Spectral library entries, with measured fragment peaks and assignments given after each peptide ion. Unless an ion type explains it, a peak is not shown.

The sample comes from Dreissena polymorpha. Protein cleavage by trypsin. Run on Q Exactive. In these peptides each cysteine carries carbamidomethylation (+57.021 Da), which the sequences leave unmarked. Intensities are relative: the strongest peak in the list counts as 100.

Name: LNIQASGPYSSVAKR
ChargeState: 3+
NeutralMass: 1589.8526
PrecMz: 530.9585
Mz: [228.13, 647.38, 175.12, 617.32, 200.14, 1051.55, 907.50, 560.35, 454.25, 482.76, 211.11, 616.82, 1122.59, 810.44, 964.52, 526.28, 561.80, 242.15, 374.25, 155.08, 233.13, 473.32, 341.22, 136.08, 172.11, 127.09, 187.11, 200.10, 169.10, 303.21, 313.19, 629.37, 324.19, 261.12]
y: [100, 59, 42, 40, 38, 37, 35, 34, 33, 32, 30, 28, 27, 27, 25, 23, 23, 19, 18, 16, 16, 13, 12, 12, 10, 10, 9, 8, 8, 7, 4, 4, 3, 3]
label: ["b2", "y6", "y1", "y12-NH3++", "a2", "y10", "y8", "y5", "y8++", "y9++", "b2-NH3", "y12-H2O++", "y11", "y7", "y9", "y10++", "y11++", "internal IQ", "y3", "internal GP", "internal PY-CO", "y4", "b3", "imm(Y)", "internal QA-CO", "internal GP-CO", "internal SV", "internal QA", "internal SV-H2O", "y2", "internal IQA", "y6-H2O", "y6++", "internal PY"]
Conf.: near certain, 99%

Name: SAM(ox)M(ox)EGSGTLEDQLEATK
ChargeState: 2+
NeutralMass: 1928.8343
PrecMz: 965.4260
Mz: [1348.66, 933.45, 1204.60, 306.11, 448.24, 319.20, 1477.72, 1046.53, 248.16, 804.40, 1291.64, 1330.64, 295.08, 1147.57, 424.12, 561.32, 147.11, 518.19, 689.38, 453.15, 430.23, 1459.69, 582.18, 277.08, 672.36, 1624.72, 159.08, 242.11, 575.21, 334.11]
y: [100, 63, 60, 55, 55, 54, 38, 35, 30, 29, 28, 27, 26, 24, 22, 22, 21, 20, 20, 20, 20, 18, 17, 16, 9, 9, 8, 7, 7, 6]
label: ["y13", "y8", "y11", "b3", "y4", "y3", "y14", "y9", "y2", "y7", "y12", "y13-H2O", "internal M(ox)M(ox)", "y10", "internal M(ox)M(ox)E", "y5", "y1", "b5-CH4SO", "y6", "b4", "y4-H2O", "y14-H2O", "b5", "internal M(ox)E", "y6-NH3", "y15", "b2", "b3-CH4SO", "b6-CH4SO", "internal M(ox)EG"]
Conf.: near certain, 99%